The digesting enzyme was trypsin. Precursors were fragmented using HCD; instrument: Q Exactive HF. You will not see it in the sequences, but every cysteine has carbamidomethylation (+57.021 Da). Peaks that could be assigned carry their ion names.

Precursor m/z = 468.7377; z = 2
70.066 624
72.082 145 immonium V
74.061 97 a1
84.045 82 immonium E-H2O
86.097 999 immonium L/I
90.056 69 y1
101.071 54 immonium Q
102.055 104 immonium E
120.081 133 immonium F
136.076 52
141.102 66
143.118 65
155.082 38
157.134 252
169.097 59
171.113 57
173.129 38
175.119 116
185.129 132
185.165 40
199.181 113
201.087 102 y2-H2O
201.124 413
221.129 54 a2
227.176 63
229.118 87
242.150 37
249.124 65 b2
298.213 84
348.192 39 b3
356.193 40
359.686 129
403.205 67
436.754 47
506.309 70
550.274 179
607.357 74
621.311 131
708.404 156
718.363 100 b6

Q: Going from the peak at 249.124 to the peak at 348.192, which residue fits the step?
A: The match is valine (V): gap 99.068, residue mass 99.068.

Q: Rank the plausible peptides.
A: TFVEQIEA
Est. probability: 0.95
Close rivals: nothing close

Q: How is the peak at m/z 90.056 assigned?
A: m/z: 90.056 | Ion: y1 | Description: the last residue (A), charge 1+

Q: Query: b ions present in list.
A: b2, b3 and b6.